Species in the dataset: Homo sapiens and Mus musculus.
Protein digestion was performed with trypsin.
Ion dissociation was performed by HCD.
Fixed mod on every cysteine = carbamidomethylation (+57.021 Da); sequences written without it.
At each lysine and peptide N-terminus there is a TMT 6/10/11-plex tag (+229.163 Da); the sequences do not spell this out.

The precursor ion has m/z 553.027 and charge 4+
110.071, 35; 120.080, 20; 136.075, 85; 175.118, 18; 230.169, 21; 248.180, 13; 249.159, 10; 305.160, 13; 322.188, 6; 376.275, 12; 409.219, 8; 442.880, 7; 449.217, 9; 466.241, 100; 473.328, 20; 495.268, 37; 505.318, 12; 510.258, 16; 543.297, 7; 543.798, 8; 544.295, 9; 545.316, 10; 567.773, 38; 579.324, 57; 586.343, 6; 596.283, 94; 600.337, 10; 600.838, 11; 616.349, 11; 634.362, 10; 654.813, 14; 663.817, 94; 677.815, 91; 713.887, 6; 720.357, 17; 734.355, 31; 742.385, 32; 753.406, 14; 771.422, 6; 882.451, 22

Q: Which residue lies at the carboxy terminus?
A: R = arginine.

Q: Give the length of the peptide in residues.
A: It has 17 residues.

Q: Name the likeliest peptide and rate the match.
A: VSEAHEHDGYLYLGSFR
Confidence in the match: 0.99
Close rivals: none close

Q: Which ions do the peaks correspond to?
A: y4 466.241; b9^2+ 596.283; b10^2+ 677.815; imm(Y) 136.075; y5 579.324; b8^2+ 567.773; imm(H) 110.071; y6 742.385; b11^2+ 734.355; b6 882.451; whole tag 230.169; imm(F) 120.080; y1 175.118; b7^2+ 510.258; b5 753.406; y2-17 305.160; b4 616.349; b3 545.316; y4-17 449.217; y3 409.219; y2 322.188